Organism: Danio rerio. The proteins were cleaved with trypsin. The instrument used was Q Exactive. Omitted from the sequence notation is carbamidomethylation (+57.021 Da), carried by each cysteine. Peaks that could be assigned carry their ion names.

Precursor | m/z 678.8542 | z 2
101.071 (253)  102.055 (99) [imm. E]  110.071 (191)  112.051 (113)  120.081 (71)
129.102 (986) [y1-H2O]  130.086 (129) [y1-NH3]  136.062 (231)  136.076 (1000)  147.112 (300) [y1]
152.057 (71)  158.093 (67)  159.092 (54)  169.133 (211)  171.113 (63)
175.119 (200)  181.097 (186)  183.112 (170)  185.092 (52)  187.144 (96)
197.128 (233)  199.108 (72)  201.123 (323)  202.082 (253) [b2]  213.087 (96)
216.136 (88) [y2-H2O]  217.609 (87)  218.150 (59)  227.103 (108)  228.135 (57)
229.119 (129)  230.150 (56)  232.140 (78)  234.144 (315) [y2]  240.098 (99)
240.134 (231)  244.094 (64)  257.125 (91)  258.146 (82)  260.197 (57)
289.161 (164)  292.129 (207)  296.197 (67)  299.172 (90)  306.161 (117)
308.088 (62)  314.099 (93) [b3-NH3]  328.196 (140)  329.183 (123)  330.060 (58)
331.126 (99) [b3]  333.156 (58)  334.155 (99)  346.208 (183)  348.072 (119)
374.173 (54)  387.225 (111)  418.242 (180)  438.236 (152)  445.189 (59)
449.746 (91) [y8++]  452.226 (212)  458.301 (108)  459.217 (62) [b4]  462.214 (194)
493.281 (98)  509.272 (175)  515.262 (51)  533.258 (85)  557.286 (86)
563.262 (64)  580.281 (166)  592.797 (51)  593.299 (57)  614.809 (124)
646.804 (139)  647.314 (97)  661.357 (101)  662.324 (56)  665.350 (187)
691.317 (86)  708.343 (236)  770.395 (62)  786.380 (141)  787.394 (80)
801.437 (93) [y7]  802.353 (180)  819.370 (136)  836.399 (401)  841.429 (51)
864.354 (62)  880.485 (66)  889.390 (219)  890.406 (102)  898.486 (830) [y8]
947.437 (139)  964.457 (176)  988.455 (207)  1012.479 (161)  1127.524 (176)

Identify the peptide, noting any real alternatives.
SNEKPPLLEDSK
Posterior probability: 0.99
Alternatives: none
Further peaks fit a co-eluting peptide: EVYQQQQYGGR [z=2] - 175.119 = y1, 229.119 = b2, 232.140 = y2, 289.161 = y3, 452.226 = y4, 580.281 = y5, 708.343 = y6, 836.399 = y7, 964.457 = y8, 1127.524 = y9